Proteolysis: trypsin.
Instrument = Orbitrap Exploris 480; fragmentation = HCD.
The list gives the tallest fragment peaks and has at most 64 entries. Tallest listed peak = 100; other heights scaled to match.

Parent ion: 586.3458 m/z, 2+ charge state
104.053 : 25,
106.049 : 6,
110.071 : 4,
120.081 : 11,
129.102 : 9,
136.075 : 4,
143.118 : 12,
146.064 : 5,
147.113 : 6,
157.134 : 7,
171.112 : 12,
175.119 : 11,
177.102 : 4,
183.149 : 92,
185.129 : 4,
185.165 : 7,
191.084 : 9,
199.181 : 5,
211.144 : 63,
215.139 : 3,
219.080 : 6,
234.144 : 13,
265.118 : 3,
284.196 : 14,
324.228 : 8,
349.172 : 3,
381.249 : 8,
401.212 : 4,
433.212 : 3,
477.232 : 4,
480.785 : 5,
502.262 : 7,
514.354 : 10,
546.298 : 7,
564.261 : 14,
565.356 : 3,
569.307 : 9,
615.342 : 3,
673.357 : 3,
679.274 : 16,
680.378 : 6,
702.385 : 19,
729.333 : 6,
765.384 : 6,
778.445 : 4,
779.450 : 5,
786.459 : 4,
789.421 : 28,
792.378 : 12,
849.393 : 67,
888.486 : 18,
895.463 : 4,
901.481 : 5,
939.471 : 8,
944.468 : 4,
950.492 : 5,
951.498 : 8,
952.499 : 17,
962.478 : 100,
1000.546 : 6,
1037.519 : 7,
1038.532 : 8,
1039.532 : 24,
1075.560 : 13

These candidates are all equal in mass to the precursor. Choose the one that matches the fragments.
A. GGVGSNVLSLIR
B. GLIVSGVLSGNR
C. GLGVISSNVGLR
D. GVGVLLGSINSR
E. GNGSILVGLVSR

B, namely GLIVSGVLSGNR.

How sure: 0.99
Identified fragments: 143.118 is a2 | 171.112 is b2 | 175.119 is y1 | 284.196 is b3 | 433.212 is y4 | 546.298 is y5 | 702.385 is y7 | 789.421 is y8 | 888.486 is y9